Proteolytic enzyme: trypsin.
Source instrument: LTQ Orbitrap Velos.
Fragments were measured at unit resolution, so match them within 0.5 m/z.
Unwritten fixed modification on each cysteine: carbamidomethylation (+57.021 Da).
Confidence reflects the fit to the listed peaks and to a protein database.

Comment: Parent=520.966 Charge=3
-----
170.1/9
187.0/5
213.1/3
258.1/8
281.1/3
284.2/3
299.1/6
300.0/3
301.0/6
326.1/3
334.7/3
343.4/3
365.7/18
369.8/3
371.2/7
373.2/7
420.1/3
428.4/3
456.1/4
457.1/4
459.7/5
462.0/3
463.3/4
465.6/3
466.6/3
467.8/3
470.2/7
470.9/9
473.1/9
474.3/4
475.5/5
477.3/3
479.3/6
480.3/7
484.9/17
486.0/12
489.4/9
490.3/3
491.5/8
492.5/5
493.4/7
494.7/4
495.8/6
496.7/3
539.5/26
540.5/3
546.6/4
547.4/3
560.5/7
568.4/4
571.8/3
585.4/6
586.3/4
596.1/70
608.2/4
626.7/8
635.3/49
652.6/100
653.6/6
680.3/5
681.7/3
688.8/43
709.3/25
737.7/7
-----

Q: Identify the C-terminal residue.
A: Residue: lysine (K).

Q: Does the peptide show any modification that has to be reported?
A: Modifications to report: none.

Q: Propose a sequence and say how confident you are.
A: SGLLISSEKEGLSLK
How sure: good

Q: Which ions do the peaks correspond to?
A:
| m/z | ion |
|---|---|
| 539.5 | y10²⁺ |
| 596.1 | y11²⁺ |
| 652.6 | y12²⁺ |
| 709.3 | y13²⁺ |
| 473.1 | y13³⁺ |
| 258.1 | b3 |
| 371.2 | b4 |

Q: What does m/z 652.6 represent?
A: m/z 652.6 is labelled y12²⁺, which refers to the last 12 residues (LISSEKEGLSLK), charge 2+.